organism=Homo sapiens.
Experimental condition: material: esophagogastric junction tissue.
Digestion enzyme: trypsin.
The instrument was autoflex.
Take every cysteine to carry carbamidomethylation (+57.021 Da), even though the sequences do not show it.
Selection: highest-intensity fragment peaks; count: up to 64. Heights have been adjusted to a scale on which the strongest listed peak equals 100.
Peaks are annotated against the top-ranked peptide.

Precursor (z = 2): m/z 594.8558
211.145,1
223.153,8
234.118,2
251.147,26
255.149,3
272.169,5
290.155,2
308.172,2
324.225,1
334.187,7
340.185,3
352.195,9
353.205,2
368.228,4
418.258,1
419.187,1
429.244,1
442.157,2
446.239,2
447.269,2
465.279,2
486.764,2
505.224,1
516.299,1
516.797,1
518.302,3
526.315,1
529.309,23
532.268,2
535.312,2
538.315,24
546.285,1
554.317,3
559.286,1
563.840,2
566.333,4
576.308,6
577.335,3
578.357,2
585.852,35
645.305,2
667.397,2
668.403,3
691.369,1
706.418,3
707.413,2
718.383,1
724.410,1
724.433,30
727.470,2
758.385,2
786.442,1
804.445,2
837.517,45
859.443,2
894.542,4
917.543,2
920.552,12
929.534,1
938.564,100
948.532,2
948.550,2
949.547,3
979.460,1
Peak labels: y2 (272.169), y6 (724.433), y7 (837.517), y8 (938.564), y9++ (538.315), b2 (251.147), b3 (352.195), b4 (465.279), b6 (691.369), b7 (804.445), b8 (917.543), y3-NH3 (368.228), y5-NH3 (578.357), y6-H2O (706.418), y6-NH3 (707.413), y8-H2O (920.552), y9-H2O++ (529.309), b3-H2O (334.187), b4-H2O (447.269), b5-H2O (576.308), b7-H2O (786.442), a2 (223.153), precursor-H2O++ (585.852), internal PLI (324.225), internal LEP (340.185)
Proposed peptides:
1. LHTLEPLIPR (very high)
Elemental formula: C55H93N15O14
Calculated monoisotopic mass: 1187.7026 Da
Mass error: -4.7 ppm
Backbone bonds with an ion: 7 of 9
Protein match: Scaffold protein ILK (ILK, Q13418)
Residues: 308-317
Neutral mass: 1187.697 Da